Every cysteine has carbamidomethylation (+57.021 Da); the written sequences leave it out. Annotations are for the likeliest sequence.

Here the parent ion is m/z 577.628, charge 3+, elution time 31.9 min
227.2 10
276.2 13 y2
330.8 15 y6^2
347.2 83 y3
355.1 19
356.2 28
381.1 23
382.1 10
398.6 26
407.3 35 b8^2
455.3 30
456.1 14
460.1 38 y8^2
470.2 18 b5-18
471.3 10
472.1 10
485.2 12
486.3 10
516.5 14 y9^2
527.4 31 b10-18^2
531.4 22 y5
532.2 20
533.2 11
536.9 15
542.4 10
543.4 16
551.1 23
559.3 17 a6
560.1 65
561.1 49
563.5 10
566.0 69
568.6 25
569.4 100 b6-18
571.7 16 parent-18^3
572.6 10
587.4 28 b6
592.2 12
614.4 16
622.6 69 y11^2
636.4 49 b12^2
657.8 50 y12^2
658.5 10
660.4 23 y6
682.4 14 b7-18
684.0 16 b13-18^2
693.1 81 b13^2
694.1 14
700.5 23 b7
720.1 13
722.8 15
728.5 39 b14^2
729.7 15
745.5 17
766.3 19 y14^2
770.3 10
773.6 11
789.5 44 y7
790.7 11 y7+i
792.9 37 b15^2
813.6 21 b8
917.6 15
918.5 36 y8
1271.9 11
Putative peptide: EASEAVLLQ(deam)EEALAEK
Match confidence: 99%
Modifications: deamidation on Q9
Elemental formula: C74H123N17O30
Calculated monoisotopic mass: 1729.8622 Da
Explained intensity: 58%
Bonds covered: 13 of 15
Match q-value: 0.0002
Observed mass: 1729.862 Da

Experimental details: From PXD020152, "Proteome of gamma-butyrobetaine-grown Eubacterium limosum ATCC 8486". Species: Eubacterium limosum. The sample: strain: ATCC 8486; genome: CP019962.1; material: cells; treatment: gamma-butyrobetaine as growth substrate; dose: 50 mM; medium: defined anaerobic low salt medium. Enzyme used for proteolysis: trypsin. Note that the instrument was Orbitrap Fusion. Low-resolution MS/MS; allow 0.5 m/z on fragment masses.